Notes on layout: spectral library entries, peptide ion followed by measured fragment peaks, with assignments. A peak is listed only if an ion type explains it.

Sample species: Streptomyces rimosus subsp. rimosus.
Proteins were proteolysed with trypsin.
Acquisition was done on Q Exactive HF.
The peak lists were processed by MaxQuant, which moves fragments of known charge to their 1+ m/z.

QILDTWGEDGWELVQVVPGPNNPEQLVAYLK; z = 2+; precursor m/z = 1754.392
423.26 2 (y(3)+); 480.22 3 (internal PGPNN); 488.18 2 (internal WGED); 494.30 4 (y(4)+); 554.28 4 (b(5)-NH3+)
593.37 2 (y(5)+); 706.46 2 (y(6)+); 740.36 2 (b(6)-NH3+); 757.39 1 (b(6)+); 797.39 2 (b(7)-NH3+)
834.52 2 (y(7)+); 926.44 3 (b(8)-NH3+); 1040.47 2 (b(9)-H2O+); 1060.61 10 (y(9)+); 1098.48 2 (b(10)-NH3+)
1174.66 3 (y(10)+); 1284.56 4 (b(11)-NH3+); 1301.57 3 (b(11)+); 1385.75 6 (y(12)+); 1412.62 2 (b(12)-H2O+)
1413.60 2 (b(12)-NH3+); 1430.63 3 (b(12)+); 1442.77 6 (y(13)+); 1521.81 2 (y(14)-H2O+); 1522.80 6 (y(14)-NH3+)
1526.70 2 (b(13)-NH3+); 1539.82 100 (y(14)+); 1543.71 3 (b(13)+); 1638.89 22 (y(15)+); 1642.78 3 (b(14)+)
1737.95 7 (y(16)+); 1848.99 7 (y(17)-NH3+); 1851.89 3 (b(16)-H2O+); 1866.02 8 (y(17)+); 1951.95 2 (b(17)-NH3+)
1965.09 3 (y(18)+); 2078.19 2 (y(19)+); 2207.21 3 (y(20)+)
Probability correct: 99%